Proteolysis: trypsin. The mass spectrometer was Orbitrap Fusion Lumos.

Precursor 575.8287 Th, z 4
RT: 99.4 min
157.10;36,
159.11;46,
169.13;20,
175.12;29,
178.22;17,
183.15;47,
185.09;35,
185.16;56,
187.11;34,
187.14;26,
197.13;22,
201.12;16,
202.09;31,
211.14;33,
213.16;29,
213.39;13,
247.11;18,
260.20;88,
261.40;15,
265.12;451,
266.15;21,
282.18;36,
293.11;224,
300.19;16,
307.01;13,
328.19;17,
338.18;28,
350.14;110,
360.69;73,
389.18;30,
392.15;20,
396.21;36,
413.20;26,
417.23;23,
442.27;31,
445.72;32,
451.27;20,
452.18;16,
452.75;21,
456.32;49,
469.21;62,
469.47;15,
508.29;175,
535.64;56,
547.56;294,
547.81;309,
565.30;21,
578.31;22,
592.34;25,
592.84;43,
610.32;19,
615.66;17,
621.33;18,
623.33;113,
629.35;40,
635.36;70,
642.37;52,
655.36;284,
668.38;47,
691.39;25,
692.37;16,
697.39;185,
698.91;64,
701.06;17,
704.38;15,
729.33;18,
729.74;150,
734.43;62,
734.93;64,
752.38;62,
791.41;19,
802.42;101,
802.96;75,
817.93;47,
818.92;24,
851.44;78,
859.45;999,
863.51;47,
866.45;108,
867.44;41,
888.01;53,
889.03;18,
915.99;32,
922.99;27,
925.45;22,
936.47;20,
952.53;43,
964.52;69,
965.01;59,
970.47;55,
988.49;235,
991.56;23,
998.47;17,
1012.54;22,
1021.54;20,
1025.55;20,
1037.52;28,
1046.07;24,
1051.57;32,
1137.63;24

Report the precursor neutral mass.
The m/z less the proton mass (1.00728), all multiplied by 4, is 2299.286 Da.

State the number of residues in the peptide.
Residues: 22.

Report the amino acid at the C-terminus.
The residue is lysine (K).

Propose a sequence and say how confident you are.
1. LPSVEGLHAIVVSDRDGVPVIK [firm]

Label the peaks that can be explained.
y2	260.20
y4	456.32
y8 2+	442.27
y11 2+	592.84
y12 2+	642.37
y13 2+	698.91
y14 2+	734.43
y15 2+	802.96
y15 3+	535.64
y17 2+	888.01
y17 3+	592.34
y18 2+	952.53
y18 3+	635.36
y19 3+	668.38
y20 3+	697.39
y21 3+	729.74
y21 4+	547.56
b2	211.14
b8 2+	417.23
b9 2+	452.75
b18 2+	922.99
b6-H2O	565.30
b20-NH3 2+	1012.54
a2	183.15
y21 4+ isotope	547.81
y14 2+ isotope	734.93
Another precursor seems to contribute: YEGFFGLYR [z=2] - y1 175.12, b2 293.11, y2 338.18, b3 350.14, y3 451.27, y4 508.29, y5 655.36, y6 802.42, y7 859.45, y8 988.49